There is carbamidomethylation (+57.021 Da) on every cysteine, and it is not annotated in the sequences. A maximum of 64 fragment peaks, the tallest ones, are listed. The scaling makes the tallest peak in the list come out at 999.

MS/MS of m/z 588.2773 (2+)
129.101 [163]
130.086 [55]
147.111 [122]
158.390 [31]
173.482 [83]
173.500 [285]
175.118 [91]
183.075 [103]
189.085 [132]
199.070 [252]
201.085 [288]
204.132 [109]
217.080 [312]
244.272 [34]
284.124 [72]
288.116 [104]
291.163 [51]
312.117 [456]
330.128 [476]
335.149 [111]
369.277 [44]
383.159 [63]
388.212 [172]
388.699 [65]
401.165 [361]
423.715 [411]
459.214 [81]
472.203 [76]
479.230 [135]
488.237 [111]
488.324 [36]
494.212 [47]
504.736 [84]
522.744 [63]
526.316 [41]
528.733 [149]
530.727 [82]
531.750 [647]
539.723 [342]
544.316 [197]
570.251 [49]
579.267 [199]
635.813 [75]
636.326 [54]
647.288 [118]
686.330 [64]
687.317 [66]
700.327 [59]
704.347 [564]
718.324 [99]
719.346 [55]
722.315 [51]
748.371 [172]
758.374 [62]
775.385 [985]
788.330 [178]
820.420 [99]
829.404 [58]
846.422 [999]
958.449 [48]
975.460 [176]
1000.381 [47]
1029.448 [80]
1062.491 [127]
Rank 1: [Acetyl]-ASEAACRPSGK
Conf.: firm, 99%
Alternatives: n/a
Monoisotopic mass: 1174.5401 Da
Matched intensity: 77%
Backbone bonds with an ion: 10 of 10
Source protein: Isoform 2 of Interleukin-1 receptor antagonist protein (Il1rn, P25085-2)
Measured neutral mass: 1174.540 Da
Order taken from the database: none
Ion assignments: 129.10 -> y1-H2O; 130.09 -> y1-NH3; 147.11 -> y1; 183.08 -> b2-H2O; 189.09 -> internal-SE-CO; 199.07 -> internal-SE-H2O; 201.09 -> b2; 204.13 -> y2; 217.08 -> internal-SE; 288.12 -> internal-SEA; 291.16 -> y3; 312.12 -> b3-H2O; 330.13 -> b3; 383.16 -> b4-H2O; 388.21 -> y4; 401.17 -> b4; 423.72 -> y8 2+; 459.21 -> internal-AACR; 472.20 -> b5; 479.23 -> y9-H2O 2+; 488.24 -> y9 2+; 522.74 -> y10-H2O 2+; 531.75 -> y10 2+; 544.32 -> y5; 579.27 -> parent-H2O 2+; 686.33 -> y6-H2O; 687.32 -> y6-NH3; 704.35 -> y6; 775.39 -> y7; 788.33 -> b7; 829.40 -> y8-NH3; 846.42 -> y8; 975.46 -> y9; 1029.45 -> b10; 1062.49 -> y10

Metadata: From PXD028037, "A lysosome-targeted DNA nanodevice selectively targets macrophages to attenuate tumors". Species of origin: Mus musculus. Proteins were subjected to digestion with trypsin. The instrument in this experiment was Orbitrap Fusion Lumos; ions were fragmented by HCD.